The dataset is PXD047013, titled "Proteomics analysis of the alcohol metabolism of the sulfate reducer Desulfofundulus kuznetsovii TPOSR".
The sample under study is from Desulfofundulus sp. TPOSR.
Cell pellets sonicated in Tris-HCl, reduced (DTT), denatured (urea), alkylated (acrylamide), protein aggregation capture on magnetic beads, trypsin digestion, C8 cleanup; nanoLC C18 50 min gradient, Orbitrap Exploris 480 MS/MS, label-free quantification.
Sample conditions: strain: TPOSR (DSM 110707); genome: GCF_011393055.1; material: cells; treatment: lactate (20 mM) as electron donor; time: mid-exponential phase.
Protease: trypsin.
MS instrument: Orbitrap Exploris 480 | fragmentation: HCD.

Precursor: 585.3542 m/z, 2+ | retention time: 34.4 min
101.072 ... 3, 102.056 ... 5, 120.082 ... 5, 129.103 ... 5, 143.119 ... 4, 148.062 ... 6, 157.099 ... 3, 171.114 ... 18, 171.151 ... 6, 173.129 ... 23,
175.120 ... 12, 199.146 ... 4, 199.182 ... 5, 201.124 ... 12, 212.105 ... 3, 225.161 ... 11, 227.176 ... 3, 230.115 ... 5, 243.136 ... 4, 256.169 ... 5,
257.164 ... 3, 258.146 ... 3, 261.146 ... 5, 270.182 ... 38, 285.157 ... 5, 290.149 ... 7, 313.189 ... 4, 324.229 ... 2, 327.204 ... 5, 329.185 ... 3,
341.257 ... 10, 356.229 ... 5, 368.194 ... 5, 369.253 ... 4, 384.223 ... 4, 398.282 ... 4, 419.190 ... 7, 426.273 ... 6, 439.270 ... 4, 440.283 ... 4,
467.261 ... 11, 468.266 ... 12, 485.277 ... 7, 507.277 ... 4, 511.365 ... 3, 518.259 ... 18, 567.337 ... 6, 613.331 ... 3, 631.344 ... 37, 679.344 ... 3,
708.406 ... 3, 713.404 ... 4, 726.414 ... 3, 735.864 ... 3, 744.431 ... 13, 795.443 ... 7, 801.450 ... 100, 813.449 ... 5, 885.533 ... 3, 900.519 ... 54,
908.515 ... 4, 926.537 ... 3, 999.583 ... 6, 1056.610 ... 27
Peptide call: IGVVGILVEDR (probable)
Chemical formula: C52H92N14O16
Calculated mass: 1168.6816 Da
Cleavages seen: 10 of 10
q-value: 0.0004
Source protein: Putative iron-only hydrogenase system regulator (SAMN02745219_02202, A0A1M6I577)
Residues: 5-15
Identified fragments:
102.056  imm(E)
129.103  int(GV-CO)
143.119  a2
157.099  int(GV)
171.114  b2
171.151  int(VV-CO)
175.120  y1
199.146  int(VV)
199.182  int(IL-CO)
227.176  int(IL)
256.169  int(GVV)
270.182  b3
290.149  y2
313.189  int(GVVG)
341.257  a4
369.253  b4
419.190  y3
426.273  b5
518.259  y4
613.331  y5-H2O
631.344  y5
726.414  y6-H2O
744.431  y6
801.450  y7
900.519  y8
999.583  y9
1056.610  y10